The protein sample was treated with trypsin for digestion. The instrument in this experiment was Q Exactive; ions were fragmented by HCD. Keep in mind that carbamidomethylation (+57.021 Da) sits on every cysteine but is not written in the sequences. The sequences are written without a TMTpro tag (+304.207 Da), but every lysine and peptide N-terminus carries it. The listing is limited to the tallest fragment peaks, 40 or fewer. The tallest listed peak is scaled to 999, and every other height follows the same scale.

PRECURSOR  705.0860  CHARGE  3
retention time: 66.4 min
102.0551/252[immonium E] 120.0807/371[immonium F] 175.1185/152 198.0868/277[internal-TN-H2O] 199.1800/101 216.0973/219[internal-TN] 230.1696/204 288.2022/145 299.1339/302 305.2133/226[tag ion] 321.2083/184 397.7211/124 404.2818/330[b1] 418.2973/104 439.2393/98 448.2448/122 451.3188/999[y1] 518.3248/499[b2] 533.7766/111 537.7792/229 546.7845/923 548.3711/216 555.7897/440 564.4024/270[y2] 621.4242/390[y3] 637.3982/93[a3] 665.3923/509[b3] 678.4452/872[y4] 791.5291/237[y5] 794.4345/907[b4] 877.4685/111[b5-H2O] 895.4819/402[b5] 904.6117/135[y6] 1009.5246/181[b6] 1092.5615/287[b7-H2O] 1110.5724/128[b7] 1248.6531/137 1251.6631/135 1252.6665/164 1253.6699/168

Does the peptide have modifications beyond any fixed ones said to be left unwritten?
None to report.

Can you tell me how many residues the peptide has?
14 residues long.

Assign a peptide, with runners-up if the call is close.
VNFETNTVLLGGLK
Match confidence: 0.99

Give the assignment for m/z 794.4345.
Assignment for m/z 794.4345: b4, i.e. the first 4 residues (VNFE), charge 1+.